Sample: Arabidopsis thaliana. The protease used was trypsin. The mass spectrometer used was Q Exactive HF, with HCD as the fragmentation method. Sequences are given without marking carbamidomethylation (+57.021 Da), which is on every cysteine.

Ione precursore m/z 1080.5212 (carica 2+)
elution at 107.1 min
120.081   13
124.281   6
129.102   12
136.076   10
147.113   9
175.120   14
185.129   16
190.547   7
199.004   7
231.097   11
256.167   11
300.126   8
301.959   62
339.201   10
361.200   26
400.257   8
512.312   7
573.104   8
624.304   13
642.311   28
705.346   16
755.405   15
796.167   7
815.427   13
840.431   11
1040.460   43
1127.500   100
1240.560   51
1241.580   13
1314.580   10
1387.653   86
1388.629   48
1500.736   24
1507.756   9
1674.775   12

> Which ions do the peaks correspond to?
175.12 = y1 +R, 361.20 = y2 +W, 705.35 = y5 +NMV, 1040.46 = y8 +GYD, 1127.50 = y9 +S, 1387.65 = y11 +FI, 1500.74 = y12 +I, 185.13 = b2 +LA, 256.17 = b3 +A, 339.20 = b4-18, 642.31 = b7-18, 755.41 = b8-18, 231.10 = internal-TE, 120.08 = Imm-F, 136.08 = Imm-Y

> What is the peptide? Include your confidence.
LAATESSIFISGYDNMVWR
Confidence in the match: firm

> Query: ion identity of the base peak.
The peak at m/z 1127.500 is assigned to y9, which represents the last 9 residues (SGYDNMVWR), charge 1+.

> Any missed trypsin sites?
There are none.

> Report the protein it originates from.
Actin-interacting protein 1-1 (AIP1-1, Q9ZU34), residues 373 to 391; number of other genes with the same peptide: 3.